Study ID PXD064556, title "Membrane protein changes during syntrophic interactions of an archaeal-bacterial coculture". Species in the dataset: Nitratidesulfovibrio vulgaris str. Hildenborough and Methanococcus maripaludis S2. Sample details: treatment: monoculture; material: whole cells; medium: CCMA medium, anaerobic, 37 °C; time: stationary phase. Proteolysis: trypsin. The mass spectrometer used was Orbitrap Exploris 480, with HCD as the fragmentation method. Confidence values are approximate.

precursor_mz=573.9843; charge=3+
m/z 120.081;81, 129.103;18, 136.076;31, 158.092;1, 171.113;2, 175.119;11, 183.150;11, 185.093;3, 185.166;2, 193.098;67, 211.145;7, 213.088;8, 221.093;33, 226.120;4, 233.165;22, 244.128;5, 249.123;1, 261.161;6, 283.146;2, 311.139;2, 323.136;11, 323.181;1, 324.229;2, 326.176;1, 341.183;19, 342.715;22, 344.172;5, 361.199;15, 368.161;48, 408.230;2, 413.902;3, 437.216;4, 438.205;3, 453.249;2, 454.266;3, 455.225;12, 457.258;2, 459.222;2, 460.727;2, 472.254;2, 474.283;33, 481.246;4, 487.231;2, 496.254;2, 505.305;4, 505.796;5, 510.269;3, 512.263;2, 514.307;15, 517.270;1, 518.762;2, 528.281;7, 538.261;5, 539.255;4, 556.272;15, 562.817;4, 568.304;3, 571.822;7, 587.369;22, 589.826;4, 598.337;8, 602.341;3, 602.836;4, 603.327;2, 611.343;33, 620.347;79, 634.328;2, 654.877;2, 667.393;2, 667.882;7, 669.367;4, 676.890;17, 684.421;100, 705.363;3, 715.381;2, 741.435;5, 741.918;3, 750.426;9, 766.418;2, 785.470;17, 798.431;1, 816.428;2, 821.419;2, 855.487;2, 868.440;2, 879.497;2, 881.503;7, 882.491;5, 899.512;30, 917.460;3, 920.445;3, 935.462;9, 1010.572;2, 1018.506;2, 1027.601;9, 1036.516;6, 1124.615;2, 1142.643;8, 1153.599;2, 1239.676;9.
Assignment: GYFLPDKNTPIIWR (prob. 0.99)
Formula: C83H122N20O20
Calculated monoisotopic mass: 1718.9144 Da
Bonds covered: 12 of 13
Organism: Methanococcus maripaludis
Measured neutral mass: 1718.931 Da
Order not fixed by the main ion series: G1-Y2
Peak labels:
- F immonium, 120.081
- Y immonium, 136.076
- y1-NH3+, 158.092
- y1+, 175.119
- int(LP-CO), 183.150
- int(PD-CO), 185.093
- a2+, 193.098
- int(LP), 211.145
- int(PD), 213.088
- b2+, 221.093
- int(FL-CO), 233.165
- int(DK), 244.128
- int(FL), 261.161
- int(YF-CO), 283.146
- int(YF), 311.139
- int(PII), 324.229
- int(PDK), 341.183
- y5++, 342.715
- y2-NH3+, 344.172
- y2+, 361.199
- b3+, 368.161
- a4+, 453.249
- int(LPDK), 454.266
- int(PDKN), 455.225
- y3-NH3+, 457.258
- int(DKNT), 459.222
- y3+, 474.283
- b4+, 481.246
- y8-H2O++, 505.305
- y8-NH3++, 505.796
- y8++, 514.307
- b9++, 518.762
- int(PDKNT), 556.272
- y9-H2O++, 562.817
- parent-NH3+++, 568.304
- y9++, 571.822
- y4+, 587.369
- y10-H2O++, 611.343
- y10++, 620.347
- y5-NH3+, 667.393
- y11-H2O++, 667.882
- y11++, 676.890
- y5+, 684.421
- y12-NH3++, 741.918
- y12++, 750.426
- y6+, 785.470
- b7+, 821.419
- y7-H2O+, 881.503
- y7-NH3+, 882.491
- y7+, 899.512
- b8-H2O+, 917.460
- b8+, 935.462
- y8-NH3+, 1010.572
- b9-H2O+, 1018.506
- y8+, 1027.601
- b9+, 1036.516
- y9-H2O+, 1124.615
- y9+, 1142.643